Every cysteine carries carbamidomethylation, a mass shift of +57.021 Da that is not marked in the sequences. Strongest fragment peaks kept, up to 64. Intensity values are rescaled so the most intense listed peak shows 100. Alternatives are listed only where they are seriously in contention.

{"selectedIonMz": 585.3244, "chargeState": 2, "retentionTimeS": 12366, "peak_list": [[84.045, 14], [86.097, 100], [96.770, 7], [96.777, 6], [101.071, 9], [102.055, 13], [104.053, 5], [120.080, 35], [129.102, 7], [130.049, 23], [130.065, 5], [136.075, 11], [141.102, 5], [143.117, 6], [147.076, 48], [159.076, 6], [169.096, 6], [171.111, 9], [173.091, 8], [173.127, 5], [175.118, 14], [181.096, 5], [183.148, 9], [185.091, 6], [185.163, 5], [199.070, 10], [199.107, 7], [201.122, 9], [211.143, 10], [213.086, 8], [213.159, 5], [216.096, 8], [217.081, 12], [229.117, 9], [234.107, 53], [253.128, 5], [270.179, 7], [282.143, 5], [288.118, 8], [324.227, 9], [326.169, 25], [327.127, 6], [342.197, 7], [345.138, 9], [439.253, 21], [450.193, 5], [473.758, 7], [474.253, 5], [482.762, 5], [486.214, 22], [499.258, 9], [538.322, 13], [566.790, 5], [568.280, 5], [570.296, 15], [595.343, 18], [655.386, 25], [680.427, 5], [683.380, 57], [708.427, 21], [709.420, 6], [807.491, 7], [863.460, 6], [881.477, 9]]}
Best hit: DPILVGIVESQ (99%)
PTMs: none
Molecular formula: C52H88N12O18
Theoretical neutral mass: 1168.6340 Da
Error: +0.3 ppm
Share of listed intensity explained: 58%
Backbone bonds with an ion: 9 of 10
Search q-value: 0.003
Precursor neutral mass: 1168.634 Da
Cleavage: one end was not made by the enzyme
Order taken from the database: D1-P2
Fragment matches: 84.05 imm E-H2O, 86.10 imm L/I, 101.07 imm Q, 102.06 imm E, 130.05 y1-NH3, 143.12 int GI-CO, 147.08 y1, 171.11 int GI, 183.15 int PI-CO, 185.09 a2, 185.16 int LV-CO, 201.12 int VE-CO, 211.14 int PI, 213.09 b2, 213.16 int LV, 216.10 y2-H2O, 217.08 y2-NH3, 229.12 int VE, 234.11 y2, 270.18 int LVG, 324.23 int PIL, 326.17 b3, 345.14 y3-H2O, 439.25 b4, 538.32 b5, 595.34 b6, 680.43 a7, 708.43 b7, 807.49 b8

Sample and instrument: Recorded for this sample: organism: Synechococcus; treatment: cyanophage infection. Cleavage enzyme: trypsin. Measured on Q Exactive (HCD).